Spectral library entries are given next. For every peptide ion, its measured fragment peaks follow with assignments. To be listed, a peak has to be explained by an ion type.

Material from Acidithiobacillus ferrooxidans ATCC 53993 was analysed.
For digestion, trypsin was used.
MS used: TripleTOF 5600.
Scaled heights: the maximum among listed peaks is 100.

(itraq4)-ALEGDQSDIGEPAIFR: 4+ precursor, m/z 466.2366
102.056 18 E immonium
120.082 20 F immonium
157.109 9 y1-H2O
158.094 10 y1-NH3
175.120 26 y1
188.154 20 a1
216.149 51 b1
282.182 13 int PAI
302.185 9 y5(2+)
305.161 40 y2-NH3
322.187 33 y2
329.232 39 b2
435.272 41 y3
458.276 50 b3
497.285 16 b4-H2O
506.306 69 y4
515.287 40 b4
586.338 11 y5-NH3
603.354 100 y5
612.311 16 b5-H2O
630.317 75 b5
758.383 13 b6
771.401 9 y7-H2O
789.414 49 y7
942.435 21 b8-H2O
960.441 34 b8
Match confidence: secure